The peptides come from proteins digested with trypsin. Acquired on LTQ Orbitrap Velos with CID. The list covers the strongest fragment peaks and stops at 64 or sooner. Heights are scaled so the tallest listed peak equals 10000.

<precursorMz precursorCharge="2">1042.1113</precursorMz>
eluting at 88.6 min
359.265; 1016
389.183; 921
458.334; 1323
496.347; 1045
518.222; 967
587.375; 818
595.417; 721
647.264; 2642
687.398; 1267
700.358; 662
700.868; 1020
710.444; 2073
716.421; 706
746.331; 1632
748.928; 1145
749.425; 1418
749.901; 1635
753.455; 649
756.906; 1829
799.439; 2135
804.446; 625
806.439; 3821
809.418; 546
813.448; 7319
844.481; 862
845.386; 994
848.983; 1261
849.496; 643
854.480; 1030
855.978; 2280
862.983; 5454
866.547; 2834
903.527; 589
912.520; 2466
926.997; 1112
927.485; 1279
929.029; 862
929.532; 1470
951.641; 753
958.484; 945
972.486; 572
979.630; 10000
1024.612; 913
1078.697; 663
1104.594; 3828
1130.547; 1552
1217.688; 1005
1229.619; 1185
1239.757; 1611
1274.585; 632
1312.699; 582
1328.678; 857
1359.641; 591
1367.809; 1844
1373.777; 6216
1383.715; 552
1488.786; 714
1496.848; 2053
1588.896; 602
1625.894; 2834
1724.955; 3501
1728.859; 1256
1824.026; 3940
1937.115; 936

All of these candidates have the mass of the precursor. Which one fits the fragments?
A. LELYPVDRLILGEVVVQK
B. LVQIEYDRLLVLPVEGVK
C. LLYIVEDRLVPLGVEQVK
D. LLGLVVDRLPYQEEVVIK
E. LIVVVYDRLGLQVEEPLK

Candidate D: LLGLVVDRLPYQEEVVIK.

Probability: 99%
Fragment assignments: y3 at 359.265; int. PYQ at 389.183; y4 at 458.334; b5 at 496.347; int. PYQE at 518.222; y5 at 587.375; b6 at 595.417; int. PYQEE at 647.264; y11^2+ at 687.398; b7 at 710.444; y6 at 716.421; int. PYQEEV at 746.331; b13^2+ at 748.928; b13^2+ isotope at 749.425; b14-H2O^2+ at 804.446; b14^2+ at 813.448; y7 at 844.481; b15-NH3^2+ at 854.480; b15^2+ at 862.983; b8 at 866.547; b16^2+ at 912.520; y16^2+ at 929.029; y16^2+ isotope at 929.532; a9 at 951.641; b9 at 979.630; y9 at 1104.594; y10 at 1217.688; b11 at 1239.757; b12 at 1367.809; y11 at 1373.777; b13 at 1496.848; b14 at 1625.894; b15 at 1724.955; b16 at 1824.026; b17 at 1937.115